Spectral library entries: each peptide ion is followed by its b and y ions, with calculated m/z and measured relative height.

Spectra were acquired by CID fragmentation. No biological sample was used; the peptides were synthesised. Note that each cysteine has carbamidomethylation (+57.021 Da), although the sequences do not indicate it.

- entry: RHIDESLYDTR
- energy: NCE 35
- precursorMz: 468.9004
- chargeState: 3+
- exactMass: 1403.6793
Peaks
147.587;1 = b2(2+)
175.119;1 = y1
196.100;1 = y3(2+)
204.129;1 = b3(2+)
261.643;15 = b4(2+)
276.167;61 = y2
277.632;18 = y4(2+)
294.167;5 = b2
326.164;10 = b5(2+)
334.174;17 = y5(2+)
369.680;32 = b6(2+)
377.690;3 = y6(2+)
391.194;26 = y3
407.251;6 = b3
426.222;24 = b7(2+)
442.211;1 = y7(2+)
499.725;1 = y8(2+)
507.754;12 = b8(2+)
522.278;6 = b4
554.257;100 = y4
556.267;16 = y9(2+)
565.267;62 = b9(2+)
615.791;2 = b10(2+)
624.796;1 = y10(2+)
651.321;10 = b5
667.341;12 = y5
738.353;23 = b6
754.373;7 = y6
851.437;15 = b7
883.416;3 = y7
998.443;1 = y8
1014.500;1 = b8

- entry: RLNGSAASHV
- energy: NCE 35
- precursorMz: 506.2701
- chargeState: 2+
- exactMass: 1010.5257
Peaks
255.145;18 = y2
270.192;1 = b2
286.145;1 = y6(2+)
300.167;1 = b6(2+)
335.685;1 = b7(2+)
342.177;8 = y3
371.678;1 = y8(2+)
379.201;2 = b8(2+)
384.235;2 = b3
413.214;3 = y4
428.220;7 = y9(2+)
441.257;1 = b4
447.731;100 = b9(2+)
528.289;1 = b5
571.283;1 = y6
599.326;5 = b6
628.305;1 = y7
670.363;26 = b7
742.348;1 = y8
757.395;71 = b8
855.432;1 = y9
894.454;2 = b9

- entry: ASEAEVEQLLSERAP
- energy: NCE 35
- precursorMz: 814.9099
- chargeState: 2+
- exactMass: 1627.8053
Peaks
288.119;1 = b3
343.209;5 = y3
359.156;1 = b4
393.229;1 = y7(2+)
457.259;1 = y8(2+)
472.251;3 = y4
488.199;1 = b5
559.283;14 = y5
571.314;1 = y10(2+)
587.267;2 = b6
635.836;1 = y11(2+)
671.354;1 = y12(2+)
672.367;4 = y6
716.310;2 = b7
721.860;52 = b13(2+)
757.378;100 = b14(2+)
779.391;1 = y14(2+)
785.452;2 = y7
844.368;1 = b8
913.510;2 = y8
957.452;5 = b9
1042.553;3 = y9
1070.536;20 = b10
1141.621;1 = y10
1157.568;4 = b11
1270.664;1 = y11
1286.611;4 = b12
1341.701;1 = y12
1442.712;7 = b13
1513.749;5 = b14

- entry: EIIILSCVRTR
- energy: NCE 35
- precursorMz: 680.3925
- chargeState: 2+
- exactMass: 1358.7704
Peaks
243.134;29 = b2
276.167;12 = y2
346.187;2 = y5(2+)
356.218;43 = b3
389.703;7 = y6(2+)
432.268;7 = y3
446.245;12 = y7(2+)
469.302;27 = b4
502.787;27 = y8(2+)
531.336;9 = y4
559.329;42 = y9(2+)
582.386;5 = b5
593.337;1 = b10(2+)
615.871;100 = y10(2+)
669.418;3 = b6
691.367;6 = y5
778.399;32 = y6
829.449;2 = b7
891.483;29 = y7
928.517;2 = b8
1004.567;15 = y8
1084.618;15 = b9
1117.651;7 = y9
1185.666;24 = b10
1230.735;1 = y10

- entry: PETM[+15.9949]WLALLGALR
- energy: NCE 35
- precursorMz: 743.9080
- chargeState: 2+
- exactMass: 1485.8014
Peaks
227.103;4 = b2
288.203;6 = y2
321.719;1 = y6(2+)
328.150;9 = b3
357.237;1 = y7(2+)
359.240;9 = y3
416.262;64 = y4
475.186;13 = b4
529.346;45 = y5
630.860;5 = y11(2+)
642.430;45 = y6
661.265;16 = b5
695.382;1 = y12(2+)
713.467;100 = y7
774.349;17 = b6
826.551;62 = y8
845.386;20 = b7
958.470;21 = b8
1012.630;55 = y9
1071.554;27 = b9
1128.576;5 = b10
1159.666;16 = y10
1199.613;6 = b11
1260.713;32 = y11
1312.697;5 = b12
1389.756;4 = y12